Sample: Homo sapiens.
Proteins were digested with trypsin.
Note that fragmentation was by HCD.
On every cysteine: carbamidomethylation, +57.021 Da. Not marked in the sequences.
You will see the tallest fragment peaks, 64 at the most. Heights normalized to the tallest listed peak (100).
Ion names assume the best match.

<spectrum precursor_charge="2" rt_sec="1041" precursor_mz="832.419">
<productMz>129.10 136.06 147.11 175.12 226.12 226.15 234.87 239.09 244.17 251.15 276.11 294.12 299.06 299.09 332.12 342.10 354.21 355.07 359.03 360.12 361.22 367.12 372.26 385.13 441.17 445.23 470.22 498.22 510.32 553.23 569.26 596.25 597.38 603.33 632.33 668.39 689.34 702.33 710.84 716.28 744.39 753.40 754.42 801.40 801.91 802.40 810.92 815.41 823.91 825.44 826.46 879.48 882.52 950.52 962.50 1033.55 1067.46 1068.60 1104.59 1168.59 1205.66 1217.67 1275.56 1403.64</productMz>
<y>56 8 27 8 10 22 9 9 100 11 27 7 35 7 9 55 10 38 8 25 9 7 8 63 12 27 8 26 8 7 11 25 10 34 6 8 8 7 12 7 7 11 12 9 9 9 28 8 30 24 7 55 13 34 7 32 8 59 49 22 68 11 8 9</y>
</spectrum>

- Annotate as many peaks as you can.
  147.11 = y1 +K, 244.17 = y2 +P, 372.26 = y3 +K, 597.38 = y5 +PQ, 882.52 = y7 +ER, 1068.60 = y8 +W, 1205.66 = y9 +H, 603.33 = y9(2+), 753.40 = y12(2+) +NSV, 360.12 = b3 +[Carbamyl]-DNS, 596.25 = b5 +VH, 1067.46 = b8 +WER, 710.84 = b11(2+) +PQK, 129.10 = y1-H2O, 226.15 = y2-H2O, 744.39 = y12-H2O(2+), 342.10 = b3-H2O, 441.17 = b4-H2O, 1275.56 = b10-NH3, 1403.64 = b11-NH3, 702.33 = b11-NH3(2+), 332.12 = a3, 823.91 = p-NH3(2+), 226.12 = internal PQ, 354.21 = internal PQK, 510.32 = internal RPQK

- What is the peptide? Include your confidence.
  [Carbamyl]-DNSVHWERPQKPK
Certainty: 0.99

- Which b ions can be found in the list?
  b3, b5, b8 and b11.

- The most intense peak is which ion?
  The identity of the m/z 244.17 peak is y2: the last 2 residues (PK), charge 1+.

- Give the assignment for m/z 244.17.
  Ion y2 is the peak at m/z 244.17: the last 2 residues (PK), charge 1+.